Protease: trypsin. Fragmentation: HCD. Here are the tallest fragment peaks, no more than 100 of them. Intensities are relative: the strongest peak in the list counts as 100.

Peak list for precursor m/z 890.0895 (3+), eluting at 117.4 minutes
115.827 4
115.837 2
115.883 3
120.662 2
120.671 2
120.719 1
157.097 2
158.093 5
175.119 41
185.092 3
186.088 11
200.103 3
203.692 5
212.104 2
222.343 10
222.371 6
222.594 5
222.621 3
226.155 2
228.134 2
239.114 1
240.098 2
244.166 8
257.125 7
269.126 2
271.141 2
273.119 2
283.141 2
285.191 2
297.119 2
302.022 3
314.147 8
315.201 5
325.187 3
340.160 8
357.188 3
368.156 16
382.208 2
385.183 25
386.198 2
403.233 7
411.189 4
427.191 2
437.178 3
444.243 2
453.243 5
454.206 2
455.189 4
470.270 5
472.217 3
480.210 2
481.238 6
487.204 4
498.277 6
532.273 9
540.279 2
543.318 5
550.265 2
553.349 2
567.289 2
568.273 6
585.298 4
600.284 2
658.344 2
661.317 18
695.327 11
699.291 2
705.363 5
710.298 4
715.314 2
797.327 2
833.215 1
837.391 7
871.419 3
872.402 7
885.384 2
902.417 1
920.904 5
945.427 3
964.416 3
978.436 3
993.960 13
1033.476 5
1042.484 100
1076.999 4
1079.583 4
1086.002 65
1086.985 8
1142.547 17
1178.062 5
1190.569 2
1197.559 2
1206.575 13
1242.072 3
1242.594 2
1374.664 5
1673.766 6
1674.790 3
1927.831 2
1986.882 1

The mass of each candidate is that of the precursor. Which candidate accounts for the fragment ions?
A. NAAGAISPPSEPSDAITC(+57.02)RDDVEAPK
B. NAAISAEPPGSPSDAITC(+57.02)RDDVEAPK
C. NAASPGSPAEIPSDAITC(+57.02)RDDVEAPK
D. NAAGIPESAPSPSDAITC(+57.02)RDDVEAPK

NAAGAISPPSEPSDAITC(+57.02)RDDVEAPK, labeled A. b and y ions that find a matching peak: 24 for A, 13 for B, 16 for C and 15 for D.

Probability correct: 99%
Peak assignments: 157.097 is SP-CO internal; 158.093 is a2+; 185.092 is SP internal; 186.088 is b2+; 200.103 is AAG internal; 226.155 is y2-H2O+; 239.114 is b3-H2O+; 240.098 is b3-NH3+; 244.166 is y2+; 257.125 is b3+; 271.141 is AAGA internal; 297.119 is b4-NH3+; 314.147 is b4+; 315.201 is y3+; 357.188 is a5+; 368.156 is b5-NH3+; 385.183 is b5+; 411.189 is PPSE internal; 444.243 is y4+; 470.270 is a6+; 481.238 is b6-NH3+; 498.277 is b6+; 543.318 is y5+; 567.289 is b7-H2O+; 568.273 is b7-NH3+; 585.298 is b7+; 658.344 is y6+; 837.391 is y15++; 945.427 is y17++; 978.436 is b11-NH3+; 993.960 is y18++; 1033.476 is y19-H2O++; 1042.484 is y19++; 1076.999 is y20-H2O++; 1086.002 is y20++; 1142.547 is y21++; 1178.062 is y22++; 1190.569 is y10+; 1197.559 is y23-H2O++; 1206.575 is y23++; 1242.072 is y24++; 1374.664 is y12+; 1673.766 is y15+; 1986.882 is y18+